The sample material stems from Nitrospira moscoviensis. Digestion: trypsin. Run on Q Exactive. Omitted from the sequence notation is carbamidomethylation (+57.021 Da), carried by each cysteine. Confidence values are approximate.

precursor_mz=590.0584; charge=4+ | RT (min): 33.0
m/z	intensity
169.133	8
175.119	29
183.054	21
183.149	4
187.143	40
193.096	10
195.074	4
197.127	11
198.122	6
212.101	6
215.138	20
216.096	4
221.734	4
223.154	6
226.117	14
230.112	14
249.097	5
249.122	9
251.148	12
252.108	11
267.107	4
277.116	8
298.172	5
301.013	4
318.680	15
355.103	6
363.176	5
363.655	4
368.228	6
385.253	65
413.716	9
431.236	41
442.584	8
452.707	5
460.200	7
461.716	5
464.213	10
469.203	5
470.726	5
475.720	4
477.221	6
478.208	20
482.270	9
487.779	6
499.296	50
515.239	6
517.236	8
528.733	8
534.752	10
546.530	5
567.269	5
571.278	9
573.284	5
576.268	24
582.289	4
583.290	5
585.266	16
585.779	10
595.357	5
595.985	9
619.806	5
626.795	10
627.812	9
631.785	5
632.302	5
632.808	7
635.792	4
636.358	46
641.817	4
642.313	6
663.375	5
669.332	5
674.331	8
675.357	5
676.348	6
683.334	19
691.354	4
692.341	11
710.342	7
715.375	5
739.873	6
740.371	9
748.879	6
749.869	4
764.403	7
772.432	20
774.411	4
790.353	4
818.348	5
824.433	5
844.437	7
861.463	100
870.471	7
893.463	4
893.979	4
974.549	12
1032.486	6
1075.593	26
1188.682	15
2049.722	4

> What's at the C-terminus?
Arginine (R)

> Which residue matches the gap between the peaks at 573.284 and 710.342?
The spacing of 137.058 matches histidine (H), whose residue mass is 137.059.

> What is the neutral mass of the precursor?
That works out to 2356.204 Da: (m/z − 1.00728) × 4.

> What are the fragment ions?
175.119 → y1 +R
385.253 → y3 +PL
499.296 → y4 +N
636.358 → y5 +H
318.680 → y5 2+
764.403 → y6 +Q
861.463 → y7 +P
431.236 → y7 2+
974.549 → y8 +I
487.779 → y8 2+
1075.593 → y9 +T
1188.682 → y10 +L
663.375 → y11 2+ +H
442.584 → y11 3+
824.433 → y14 2+ +GQH
215.138 → b2 +LT
573.284 → b5 +TQE
710.342 → b6 +H
1032.486 → b9 +GQH
585.266 → b10 2+ +H
641.817 → b11 2+ +L
692.341 → b12 2+ +T
748.879 → b13 2+ +I
368.228 → y3-NH3
482.270 → y4-NH3
844.437 → y7-NH3
197.127 → b2-H2O
298.172 → b3-H2O
576.268 → b10-H2O 2+
632.808 → b11-H2O 2+
683.334 → b12-H2O 2+
739.873 → b13-H2O 2+
740.371 → b13-NH3 2+
187.143 → a2
198.122 → internal PQ-CO
212.101 → internal NP
223.154 → internal HL-CO
226.117 → internal PQ
230.112 → internal TQ
249.097 → internal EH-H2O
251.148 → internal HL
252.108 → internal HN
267.107 → internal EH
363.176 → internal PQH
460.200 → internal TTQE
477.221 → internal PQHN

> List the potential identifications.
LTTQEHGQHHLTIPQHNPLR, probability 99%

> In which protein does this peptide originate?
YcfA family protein (NITMOv2_3350, A0A0K2GGJ1), residues 33 to 52.

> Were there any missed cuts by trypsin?
Zero.